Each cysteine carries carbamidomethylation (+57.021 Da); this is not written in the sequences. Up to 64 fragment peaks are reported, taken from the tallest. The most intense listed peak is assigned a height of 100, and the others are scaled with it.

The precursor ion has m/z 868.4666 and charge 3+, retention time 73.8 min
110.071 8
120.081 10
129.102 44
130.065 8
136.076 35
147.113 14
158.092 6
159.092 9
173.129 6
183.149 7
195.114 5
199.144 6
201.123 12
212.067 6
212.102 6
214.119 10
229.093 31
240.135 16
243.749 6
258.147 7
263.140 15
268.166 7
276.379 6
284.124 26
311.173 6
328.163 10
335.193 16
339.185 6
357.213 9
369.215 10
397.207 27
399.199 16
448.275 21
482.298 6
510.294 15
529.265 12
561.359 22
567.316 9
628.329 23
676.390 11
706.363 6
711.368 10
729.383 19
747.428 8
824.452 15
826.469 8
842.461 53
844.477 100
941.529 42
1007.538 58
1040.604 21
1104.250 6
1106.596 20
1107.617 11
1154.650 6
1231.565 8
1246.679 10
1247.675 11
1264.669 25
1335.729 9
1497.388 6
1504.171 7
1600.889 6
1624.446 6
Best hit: KEVGDVTIVVNNAGTVYPADLLSTK 0.99
Molecular formula: C115H191N29O39; Mass error: -2.9 ppm; Cleavages seen: 20 of 24; Species: Homo sapiens; Order taken from the database: K1-E2, G4-D5, G14-T15, S23-T24
What each peak is: y1-H2O at 129.102 | imm. Y at 136.076 | y1 at 147.113 | y3-H2O++ at 159.092 | int VT-CO at 173.129 | int VV at 199.144 | int VT at 201.123 | int VN at 214.119 | int NN at 229.093 | b2-H2O at 240.135 | b2 at 258.147 | int VY at 263.140 | int PAD at 284.124 | int VNN at 328.163 | y3 at 335.193 | b3 at 357.213 | b4-NH3 at 397.207 | int VNNA at 399.199 | y4 at 448.275 | int PADLL at 510.294 | b5 at 529.265 | y5 at 561.359 | b6 at 628.329 | y6 at 676.390 | b7-H2O at 711.368 | b7 at 729.383 | y7 at 747.428 | b8-H2O at 824.452 | y8-H2O at 826.469 | b8 at 842.461 | y8 at 844.477 | b9 at 941.529 | y9 at 1007.538 | b10 at 1040.604 | y10 at 1106.596 | b11 at 1154.650 | y12-H2O at 1246.679 | y12-NH3 at 1247.675 | y12 at 1264.669 | y13 at 1335.729

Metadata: Sample species: Homo sapiens. Sample details: clinical group: histologically normal; time: adult; material: liver; extract: basic reversed-phase peptide fractionation; method: basic reversed-phase fractionation, LTQ Orbitrap Elite; fraction: 19. Protein cleavage by trypsin. Precursor fragmentation: HCD.